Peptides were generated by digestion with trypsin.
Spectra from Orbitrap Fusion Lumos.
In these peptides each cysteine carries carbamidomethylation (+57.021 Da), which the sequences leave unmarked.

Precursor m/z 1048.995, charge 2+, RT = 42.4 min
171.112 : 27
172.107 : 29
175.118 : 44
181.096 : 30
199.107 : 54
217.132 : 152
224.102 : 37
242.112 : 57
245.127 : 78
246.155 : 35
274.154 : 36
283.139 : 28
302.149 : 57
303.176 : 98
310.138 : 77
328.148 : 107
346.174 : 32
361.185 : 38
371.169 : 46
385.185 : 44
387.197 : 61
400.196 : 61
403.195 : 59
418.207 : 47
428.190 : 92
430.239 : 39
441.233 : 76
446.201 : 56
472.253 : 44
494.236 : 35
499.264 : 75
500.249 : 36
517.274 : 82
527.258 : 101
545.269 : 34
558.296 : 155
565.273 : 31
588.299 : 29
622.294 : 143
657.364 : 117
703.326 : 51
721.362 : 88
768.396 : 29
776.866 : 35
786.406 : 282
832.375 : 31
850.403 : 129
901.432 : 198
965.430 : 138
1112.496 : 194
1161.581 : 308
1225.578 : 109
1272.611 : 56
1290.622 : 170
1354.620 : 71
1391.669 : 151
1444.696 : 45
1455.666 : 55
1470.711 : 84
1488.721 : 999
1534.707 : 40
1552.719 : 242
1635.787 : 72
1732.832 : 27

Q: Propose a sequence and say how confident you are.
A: VGSGPFPTELFDEVGATM[Oxidation]AR
Est. probability: 99%
Other possibilities: n/a

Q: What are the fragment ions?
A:
mz,ion
175.118,y1
224.102,int(SGP-H2O)
242.112,int(SGP)
246.155,y2
283.139,b4-H2O
302.149,int(GPF)
310.138,int(PTE-H2O)
328.148,int(PTE)
346.174,int(FPT)
430.239,y4-CH4SO
441.233,int(PTEL)
494.236,y4
517.274,a6
527.258,b6-H2O
545.269,b6
558.296,y6-CH4SO
565.273,y5
588.299,int(PTELF)
622.294,y6
657.364,y7-CH4SO
703.326,int(PTELFD)
721.362,y7
776.866,y14²⁺
786.406,y8-CH4SO
850.403,y8
901.432,y9-CH4SO
965.430,y9
1112.496,y10
1161.581,y11-CH4SO
1225.578,y11
1290.622,y12-CH4SO
1354.620,y12
1391.669,y13-CH4SO
1455.666,y13
1488.721,y14-CH4SO
1534.707,y14-H2O
1552.719,y14
1635.787,y15-CH4SO